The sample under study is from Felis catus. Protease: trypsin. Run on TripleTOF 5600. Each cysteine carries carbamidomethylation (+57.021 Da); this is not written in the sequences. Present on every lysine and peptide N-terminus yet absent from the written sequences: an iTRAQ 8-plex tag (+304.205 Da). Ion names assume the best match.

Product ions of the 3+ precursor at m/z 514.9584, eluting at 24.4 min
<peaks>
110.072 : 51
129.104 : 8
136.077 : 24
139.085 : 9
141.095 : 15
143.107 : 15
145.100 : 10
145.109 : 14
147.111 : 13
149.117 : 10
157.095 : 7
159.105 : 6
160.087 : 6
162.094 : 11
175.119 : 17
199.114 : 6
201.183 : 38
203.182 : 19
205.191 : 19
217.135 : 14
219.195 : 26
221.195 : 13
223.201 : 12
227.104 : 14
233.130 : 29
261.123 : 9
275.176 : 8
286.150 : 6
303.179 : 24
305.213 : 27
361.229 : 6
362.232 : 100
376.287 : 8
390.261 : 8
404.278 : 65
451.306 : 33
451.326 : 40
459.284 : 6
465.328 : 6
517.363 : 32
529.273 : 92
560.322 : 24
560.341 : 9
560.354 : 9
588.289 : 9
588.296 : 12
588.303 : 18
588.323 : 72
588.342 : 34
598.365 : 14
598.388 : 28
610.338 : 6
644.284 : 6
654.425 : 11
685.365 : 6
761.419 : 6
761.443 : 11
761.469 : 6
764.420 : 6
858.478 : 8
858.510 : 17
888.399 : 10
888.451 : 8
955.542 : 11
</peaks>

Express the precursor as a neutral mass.
1541.853 Da = 3 × (m/z − 1.00728).

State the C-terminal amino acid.
K = lysine.

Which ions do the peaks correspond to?
451.326 -> y1 | 598.388 -> y2 | 761.443 -> y3 | 858.510 -> y4 | 955.542 -> y5 | 362.232 -> b1 | 459.284 -> b2 | 588.323 -> b3 | 685.365 -> b4 | 764.420 -> b5-H2O | 560.341 -> a3 | 136.077 -> Y immonium | 305.213 -> tag ion

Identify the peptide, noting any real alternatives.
{"GPEPPYFK": "99%"}

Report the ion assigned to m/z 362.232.
The peak at m/z 362.232 is the ion b1, which here means the first residue (G), charge 1+.